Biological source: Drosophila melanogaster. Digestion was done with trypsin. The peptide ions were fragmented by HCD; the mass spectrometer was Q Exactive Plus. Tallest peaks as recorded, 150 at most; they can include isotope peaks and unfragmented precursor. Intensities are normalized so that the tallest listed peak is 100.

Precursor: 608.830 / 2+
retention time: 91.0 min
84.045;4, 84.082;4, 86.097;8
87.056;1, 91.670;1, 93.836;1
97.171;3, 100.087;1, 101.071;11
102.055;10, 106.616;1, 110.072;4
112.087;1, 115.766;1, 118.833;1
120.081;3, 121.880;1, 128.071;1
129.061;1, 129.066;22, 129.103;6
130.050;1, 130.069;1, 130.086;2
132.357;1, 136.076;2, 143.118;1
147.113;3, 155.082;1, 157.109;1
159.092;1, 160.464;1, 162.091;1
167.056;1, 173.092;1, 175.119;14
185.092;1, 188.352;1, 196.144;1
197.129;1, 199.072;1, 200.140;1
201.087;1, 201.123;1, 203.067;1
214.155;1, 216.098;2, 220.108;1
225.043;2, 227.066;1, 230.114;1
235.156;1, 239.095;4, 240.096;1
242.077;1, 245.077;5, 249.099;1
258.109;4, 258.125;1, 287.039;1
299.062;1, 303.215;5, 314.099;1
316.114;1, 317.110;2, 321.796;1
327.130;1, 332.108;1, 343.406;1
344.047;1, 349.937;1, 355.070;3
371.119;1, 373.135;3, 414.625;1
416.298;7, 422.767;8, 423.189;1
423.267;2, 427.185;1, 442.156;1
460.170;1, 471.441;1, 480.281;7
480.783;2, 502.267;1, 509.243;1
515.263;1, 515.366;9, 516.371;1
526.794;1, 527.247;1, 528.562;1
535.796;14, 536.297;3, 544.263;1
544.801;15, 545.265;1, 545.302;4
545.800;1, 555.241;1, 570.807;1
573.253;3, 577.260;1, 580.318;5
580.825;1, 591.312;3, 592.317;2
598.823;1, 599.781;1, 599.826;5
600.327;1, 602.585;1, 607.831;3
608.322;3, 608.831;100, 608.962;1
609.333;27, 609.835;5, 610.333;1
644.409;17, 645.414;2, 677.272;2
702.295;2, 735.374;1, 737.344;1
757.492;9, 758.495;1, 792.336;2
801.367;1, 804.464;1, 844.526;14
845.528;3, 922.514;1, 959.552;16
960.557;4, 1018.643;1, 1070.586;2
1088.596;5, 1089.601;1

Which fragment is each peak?
| m/z | ion |
|---|---|
| 175.12 | y(1) |
| 303.22 | y(2) |
| 416.30 | y(3) |
| 515.37 | y(4) |
| 644.41 | y(5) |
| 757.49 | y(6) |
| 844.53 | y(7) |
| 422.77 | y(7) 2+ |
| 959.55 | y(8) |
| 480.28 | y(8) 2+ |
| 1088.60 | y(9) |
| 544.80 | y(9) 2+ |
| 580.32 | y(10) 2+ |
| 129.07 | b(2) |
| 258.11 | b(3) |
| 373.14 | b(4) |
| 460.17 | b(5) |
| 573.25 | b(6) |
| 702.30 | b(7) |
| 801.37 | b(8) |
| 157.11 | y(1)-H2O |
| 1070.59 | y(9)-H2O |
| 535.80 | y(9)-H2O 2+ |
| 442.16 | b(5)-H2O |
| 555.24 | b(6)-H2O |
| 101.07 | a(2) |
| 230.11 | a(3) |
| 599.83 | precursor-H2O 2+ |
| 608.83 | precursor 2+ |
| 173.09 | int(AE-CO) |
| 201.09 | int(AE) |
| 201.12 | int(SL) |
| 203.07 | int(DS) |
| 227.07 | int(ED-H2O) |
| 245.08 | int(ED) |
| 314.10 | int(EDS-H2O) |
| 316.11 | int(AED) |
| 332.11 | int(EDS) |
| 84.05 | immonium E-H2O |
| 84.08 | immonium K-NH3 |
| 86.10 | immonium L/I |
| 102.06 | immonium E |
| 112.09 | immonium R-NH3 |
| 130.07 | b(2) isotope |
| 423.27 | y(7) 2+ isotope |
| 480.78 | y(8) 2+ isotope |
| 516.37 | y(4) isotope |
| 536.30 | y(9)-H2O 2+ isotope |
| 545.30 | y(9) 2+ isotope |
| 545.80 | y(9) 2+ 2nd isotope |
| 580.83 | y(10) 2+ isotope |
| 600.33 | precursor-H2O 2+ isotope |
| 609.33 | precursor 2+ isotope |
| 609.84 | precursor 2+ 2nd isotope |
| 610.33 | precursor 2+ 3rd isotope |
| 645.41 | y(5) isotope |
| 758.50 | y(6) isotope |
| 845.53 | y(7) isotope |
| 960.56 | y(8) isotope |
| 1089.60 | y(9) isotope |

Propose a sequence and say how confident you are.
- GAEDSLEVLKR (99%)

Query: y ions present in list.
y1, y2, y3, y4, y5, y6, y7, y8, y9 and y10.